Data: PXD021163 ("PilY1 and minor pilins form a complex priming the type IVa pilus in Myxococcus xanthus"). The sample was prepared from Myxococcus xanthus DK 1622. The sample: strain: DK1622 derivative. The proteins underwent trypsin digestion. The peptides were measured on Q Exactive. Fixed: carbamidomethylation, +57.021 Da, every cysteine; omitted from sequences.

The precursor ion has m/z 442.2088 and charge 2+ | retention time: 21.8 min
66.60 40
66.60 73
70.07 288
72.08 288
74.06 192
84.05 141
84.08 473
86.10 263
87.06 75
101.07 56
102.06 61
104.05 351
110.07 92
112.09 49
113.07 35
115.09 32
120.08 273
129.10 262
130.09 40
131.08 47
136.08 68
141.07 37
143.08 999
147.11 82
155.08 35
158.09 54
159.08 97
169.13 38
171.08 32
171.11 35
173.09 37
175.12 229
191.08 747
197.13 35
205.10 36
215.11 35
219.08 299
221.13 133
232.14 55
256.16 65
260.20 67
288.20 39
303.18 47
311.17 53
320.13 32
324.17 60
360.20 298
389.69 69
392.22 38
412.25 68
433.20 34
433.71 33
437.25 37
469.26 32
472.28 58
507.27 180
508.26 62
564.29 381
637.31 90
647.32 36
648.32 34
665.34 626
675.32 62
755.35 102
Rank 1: SMTGFGAGR (firm, 99%)
Calculated mass: 882.4018 Da; Precursor mass error: +1.4 ppm; Explained intensity: 48%; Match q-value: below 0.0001; Source protein: YicC family protein (MXAN_4706, Q1D3A5); Position in protein: 4-12; Neutral mass: 882.403 Da
Fragment matches: 74.06 [Imm-T], 104.05 [Imm-M], 112.09 [Imm-R-NH3], 120.08 [Imm-F], 131.08 [TG-CO internal], 141.07 [TG-H2O internal], 158.09 [y1-NH3], 159.08 [TG internal], 175.12 [y1], 191.08 [a2], 205.10 [GF internal], 215.11 [y2-NH3], 219.08 [b2], 232.14 [y2], 303.18 [y3], 320.13 [b3], 324.17 [y7-H2O 2+], 360.20 [y4], 389.69 [y8-H2O 2+], 433.20 [prec-H2O 2+], 507.27 [y5], 564.29 [y6], 647.32 [y7-H2O], 665.34 [y7]